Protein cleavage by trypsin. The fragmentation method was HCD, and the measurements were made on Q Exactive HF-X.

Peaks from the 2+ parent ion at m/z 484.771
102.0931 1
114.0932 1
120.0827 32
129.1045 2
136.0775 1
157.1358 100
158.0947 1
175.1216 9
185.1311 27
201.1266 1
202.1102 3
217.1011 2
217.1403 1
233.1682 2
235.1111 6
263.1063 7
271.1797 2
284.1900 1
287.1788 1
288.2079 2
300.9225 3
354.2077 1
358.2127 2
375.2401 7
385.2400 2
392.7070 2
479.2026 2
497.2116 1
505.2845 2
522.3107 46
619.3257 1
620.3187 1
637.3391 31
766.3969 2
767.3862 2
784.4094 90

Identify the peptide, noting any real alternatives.
#1 AIFDFSIR [0.99]

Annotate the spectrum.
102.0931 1 unassigned
114.0932 1 unassigned
120.0827 32 Imm-F
129.1045 2 unassigned
136.0775 1 unassigned
157.1358 100 a(2)+
158.0947 1 y(1)-NH3+
175.1216 9 y(1)+
185.1311 27 b(2)+
201.1266 1 internal SI
202.1102 3 unassigned
217.1011 2 internal FS-H2O
217.1403 1 unassigned
233.1682 2 unassigned
235.1111 6 internal FS
263.1063 7 internal FD
271.1797 2 y(2)-NH3+
284.1900 1 unassigned
287.1788 1 unassigned
288.2079 2 y(2)+
300.9225 3 unassigned
354.2077 1 unassigned
358.2127 2 y(3)-NH3+
375.2401 7 y(3)+
385.2400 2 unassigned
392.7070 2 y(6)++
479.2026 2 unassigned
497.2116 1 internal FDFS
505.2845 2 y(4)-NH3+
522.3107 46 y(4)+
619.3257 1 y(5)-H2O+
620.3187 1 y(5)-NH3+
637.3391 31 y(5)+
766.3969 2 y(6)-H2O+
767.3862 2 y(6)-NH3+
784.4094 90 y(6)+